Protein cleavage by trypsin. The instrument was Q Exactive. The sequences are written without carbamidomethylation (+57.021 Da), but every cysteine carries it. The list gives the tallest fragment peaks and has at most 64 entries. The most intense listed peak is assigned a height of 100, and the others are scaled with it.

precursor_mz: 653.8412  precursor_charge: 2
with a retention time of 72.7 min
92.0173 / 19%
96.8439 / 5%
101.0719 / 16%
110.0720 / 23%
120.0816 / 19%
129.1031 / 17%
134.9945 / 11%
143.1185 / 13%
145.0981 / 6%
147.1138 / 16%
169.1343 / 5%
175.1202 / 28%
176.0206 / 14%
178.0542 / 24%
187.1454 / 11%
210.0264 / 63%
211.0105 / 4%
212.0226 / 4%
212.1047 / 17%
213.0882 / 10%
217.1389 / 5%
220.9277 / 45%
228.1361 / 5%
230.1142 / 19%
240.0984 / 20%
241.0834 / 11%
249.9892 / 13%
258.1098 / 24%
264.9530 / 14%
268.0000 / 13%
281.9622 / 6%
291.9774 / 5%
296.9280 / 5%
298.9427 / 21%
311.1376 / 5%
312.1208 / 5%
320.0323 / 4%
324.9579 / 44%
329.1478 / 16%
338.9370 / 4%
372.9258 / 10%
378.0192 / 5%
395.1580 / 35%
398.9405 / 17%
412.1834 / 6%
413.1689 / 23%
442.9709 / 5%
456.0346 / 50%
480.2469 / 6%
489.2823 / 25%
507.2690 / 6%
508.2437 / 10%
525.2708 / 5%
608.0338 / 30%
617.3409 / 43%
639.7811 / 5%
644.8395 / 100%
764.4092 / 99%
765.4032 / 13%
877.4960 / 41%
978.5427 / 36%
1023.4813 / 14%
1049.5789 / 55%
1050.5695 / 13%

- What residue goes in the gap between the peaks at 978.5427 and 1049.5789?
  The peaks are 71.0362 apart, matching alanine (A) with residue mass 71.0371.

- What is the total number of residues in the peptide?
  Its length is 11 residues.

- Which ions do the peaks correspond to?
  {"y(1)": 175.1202, "y(4)": 489.2823, "y(5)": 617.3409, "y(6)": 764.4092, "y(7)": 877.4960, "y(8)": 978.5427, "y(9)": 1049.5789, "b(2)": 258.1098, "b(3)": 329.1478, "b(2)-H2O": 240.0984, "b(2)-NH3": 241.0834, "b(3)-H2O": 311.1376, "b(3)-NH3": 312.1208, "b(4)-H2O": 412.1834, "b(4)-NH3": 413.1689, "b(5)-H2O": 525.2708, "a(1)": 101.0719, "a(2)": 230.1142, "p-H2O++": 644.8395, "NL internal": 228.1361, "imm F": 120.0816}

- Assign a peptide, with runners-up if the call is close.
  QEATLFQSNLR 0.99

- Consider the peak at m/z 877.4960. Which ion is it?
  The signal at m/z 877.4960 is annotated y(7): the last 7 residues (LFQSNLR), charge 1+.

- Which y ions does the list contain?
  y1, y4, y5, y6, y7, y8 and y9.

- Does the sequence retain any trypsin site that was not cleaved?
  None present.